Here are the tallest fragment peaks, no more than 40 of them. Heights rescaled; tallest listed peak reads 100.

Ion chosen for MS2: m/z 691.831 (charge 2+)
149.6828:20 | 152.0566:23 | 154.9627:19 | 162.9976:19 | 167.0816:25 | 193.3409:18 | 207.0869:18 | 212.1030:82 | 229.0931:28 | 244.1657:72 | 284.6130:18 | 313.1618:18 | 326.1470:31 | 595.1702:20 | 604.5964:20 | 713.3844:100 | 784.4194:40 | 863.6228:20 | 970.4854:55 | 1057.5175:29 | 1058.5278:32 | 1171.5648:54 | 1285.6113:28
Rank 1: PNNSGEAPSSPTPK (confidence 99%)
Modified residues: none
Monoisotopic mass: 1381.6474 Da
Matched intensity: 70%
Bonds covered: 7 of 13
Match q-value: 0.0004
Precursor neutral mass: 1381.647 Da
Order taken from the database: G5-E6, P8-T12, P13-K14
Matched peaks: 713.3844 y7; 212.1030 b2; 244.1657 y2; 970.4854 y10; 1171.5648 y12; 784.4194 y8; 1058.5278 y11 isotope; 326.1470 b3; 1057.5175 y11; 229.0931 int(NN); 1285.6113 y13

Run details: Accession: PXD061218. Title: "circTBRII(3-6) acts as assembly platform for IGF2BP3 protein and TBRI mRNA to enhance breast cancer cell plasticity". This sample is of Homo sapiens origin. Recorded for this sample: strain: MDA-MB-231; material: cell lysate; extract: RNA pull-down with biotinylated antisense probe, on-bead tryptic digest. The peptides come from proteins digested with trypsin. Fragment spectra were generated by HCD and measured on Orbitrap Exploris 480.